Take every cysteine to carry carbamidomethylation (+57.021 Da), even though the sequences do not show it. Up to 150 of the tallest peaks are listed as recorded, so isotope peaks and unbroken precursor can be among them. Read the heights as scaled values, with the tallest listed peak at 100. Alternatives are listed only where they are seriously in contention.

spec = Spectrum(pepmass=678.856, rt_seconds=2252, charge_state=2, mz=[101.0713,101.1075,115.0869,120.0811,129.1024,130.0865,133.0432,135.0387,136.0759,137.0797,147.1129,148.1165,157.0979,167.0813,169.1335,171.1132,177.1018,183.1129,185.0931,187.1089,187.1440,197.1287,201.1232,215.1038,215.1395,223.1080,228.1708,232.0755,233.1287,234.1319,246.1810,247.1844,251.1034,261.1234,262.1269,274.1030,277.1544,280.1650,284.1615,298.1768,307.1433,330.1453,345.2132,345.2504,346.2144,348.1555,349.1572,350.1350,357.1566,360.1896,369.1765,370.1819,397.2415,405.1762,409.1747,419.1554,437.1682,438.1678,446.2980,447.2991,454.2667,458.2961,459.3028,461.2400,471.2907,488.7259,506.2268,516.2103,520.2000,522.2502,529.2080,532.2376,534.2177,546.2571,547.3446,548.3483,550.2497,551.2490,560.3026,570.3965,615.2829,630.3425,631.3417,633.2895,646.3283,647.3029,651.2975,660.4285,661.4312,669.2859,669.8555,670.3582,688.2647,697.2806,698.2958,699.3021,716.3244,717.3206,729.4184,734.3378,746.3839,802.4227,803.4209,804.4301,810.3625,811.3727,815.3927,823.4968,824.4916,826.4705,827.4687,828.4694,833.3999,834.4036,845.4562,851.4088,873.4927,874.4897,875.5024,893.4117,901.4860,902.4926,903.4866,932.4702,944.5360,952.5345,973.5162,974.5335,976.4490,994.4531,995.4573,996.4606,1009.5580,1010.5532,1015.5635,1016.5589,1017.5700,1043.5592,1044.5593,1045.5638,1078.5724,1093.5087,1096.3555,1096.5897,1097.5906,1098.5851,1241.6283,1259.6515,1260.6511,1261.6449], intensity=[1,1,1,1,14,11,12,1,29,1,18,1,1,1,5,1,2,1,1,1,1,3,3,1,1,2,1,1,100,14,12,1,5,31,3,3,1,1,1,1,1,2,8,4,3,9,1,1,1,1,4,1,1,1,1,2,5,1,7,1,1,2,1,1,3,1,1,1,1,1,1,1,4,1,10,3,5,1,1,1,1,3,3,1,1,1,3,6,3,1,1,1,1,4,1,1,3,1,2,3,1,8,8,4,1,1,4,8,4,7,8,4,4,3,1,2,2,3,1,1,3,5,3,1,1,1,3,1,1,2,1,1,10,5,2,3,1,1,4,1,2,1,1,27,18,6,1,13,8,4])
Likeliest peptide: PYSGEYLTTVVK
Confidence in the match: high
Mods: none
Formula: C63H97N13O20
Calculated monoisotopic mass: 1355.6973 Da
Matched intensity: 69%
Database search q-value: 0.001
Protein's organism: Helicobacter pylori
Neutral mass: 1355.697 Da
Ion assignments: immonium K (101.1075), y1-H2O (129.1024), y1-NH3 (130.0865), immonium Y (136.0759), immonium Y iso1 (137.0797), y1 (147.1129), y1 iso1 (148.1165), internal TV-H2O (183.1129), internal LT-CO (187.1440), internal LT-H2O (197.1287), internal TV (201.1232), internal LT (215.1395), internal YS-CO (223.1080), y2-H2O (228.1708), a2 (233.1287), a2 iso1 (234.1319), y2 (246.1810), y2 iso1 (247.1844), internal YS (251.1034), b2 (261.1234), b2 iso1 (262.1269), internal SGE (274.1030), internal YL (277.1544), b3-H2O (330.1453), y3 (345.2504), b3 (348.1555), b3 iso1 (349.1572), internal GEY (350.1350), b4 (405.1762), internal YSGE (437.1682), internal YSGE iso1 (438.1678), y4 (446.2980), y4 iso1 (447.2991), a5 (506.2268), b5-H2O (516.2103), b5 (534.2177), y5 (547.3446), y5 iso1 (548.3483), y6 (660.4285), y6 iso1 (661.4312), a6 (669.2859), p-H2O++ (669.8555), p-H2O++ iso1 (670.3582), b6 (697.2806), b7 (810.3625), b7 iso1 (811.3727), y7 (823.4968), b8-H2O (893.4117), y8 (952.5345), b9-H2O (994.4531), b9-H2O iso1 (995.4573), b9-H2O iso2 (996.4606), y9 (1009.5580), y9 iso1 (1010.5532), y10-H2O (1078.5724), y10 (1096.5897), y10 iso1 (1097.5906), y10 iso2 (1098.5851), y11 (1259.6515), y11 iso1 (1260.6511), y11 iso2 (1261.6449)

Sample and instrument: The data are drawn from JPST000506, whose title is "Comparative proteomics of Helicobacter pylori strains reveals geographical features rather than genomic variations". Sample details: organism: Helicobacter pylori. Digestion of the proteins employed trypsin.